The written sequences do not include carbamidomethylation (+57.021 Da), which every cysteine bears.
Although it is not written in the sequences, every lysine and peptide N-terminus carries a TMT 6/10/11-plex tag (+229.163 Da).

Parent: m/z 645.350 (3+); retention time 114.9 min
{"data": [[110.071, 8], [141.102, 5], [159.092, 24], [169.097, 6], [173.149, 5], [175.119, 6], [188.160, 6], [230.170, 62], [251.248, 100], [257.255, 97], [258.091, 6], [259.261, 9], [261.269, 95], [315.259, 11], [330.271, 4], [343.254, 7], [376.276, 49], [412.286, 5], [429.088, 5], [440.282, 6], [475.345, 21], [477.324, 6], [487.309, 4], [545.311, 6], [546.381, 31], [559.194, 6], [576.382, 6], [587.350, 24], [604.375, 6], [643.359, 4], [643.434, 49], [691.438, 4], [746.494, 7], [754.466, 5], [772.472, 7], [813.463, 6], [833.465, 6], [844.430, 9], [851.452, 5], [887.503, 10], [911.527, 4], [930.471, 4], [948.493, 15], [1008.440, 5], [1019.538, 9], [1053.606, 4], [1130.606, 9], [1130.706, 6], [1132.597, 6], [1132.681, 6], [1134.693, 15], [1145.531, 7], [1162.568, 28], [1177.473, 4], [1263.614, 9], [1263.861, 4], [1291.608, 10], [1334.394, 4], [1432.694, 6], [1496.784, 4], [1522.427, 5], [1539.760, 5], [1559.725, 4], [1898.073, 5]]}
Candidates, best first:
#1 RAFPCWDEPAVK: very strong
Mods: only the fixed ones
Calculated mass: 1933.0286 Da
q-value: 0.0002
Protein: Aminopeptidase (MGAL_10B019629, A0A8B6D196)
Location: 213-224
Neutral mass: 1933.028 Da
Peaks accounted for:
immonium W 159.09
cleaved tag 230.17
y1+ 376.28
b2-NH3+ 440.28
y2+ 475.35
y3+ 546.38
int. PCWD 559.19
a3+ 576.38
b3-NH3+ 587.35
b3+ 604.38
y4+ 643.43
y5-H2O+ 754.47
y5+ 772.47
b5-NH3+ 844.43
y6+ 887.50
b7-NH3+ 1145.53
b7+ 1162.57
a8+ 1263.61
b8+ 1291.61

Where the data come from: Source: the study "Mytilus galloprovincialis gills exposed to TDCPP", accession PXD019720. Organism of origin: Mytilus galloprovincialis. Conditions of this sample: run type: fraction series; material: gills; mixed conditions: control, solvent control (acetone) and TDCPP 10 µg/L at 7 and 28 days; extract: high pH reversed-phase peptide fraction; fraction: fraction 6. Cleaved with trypsin. Spectra were acquired on LTQ Orbitrap Elite.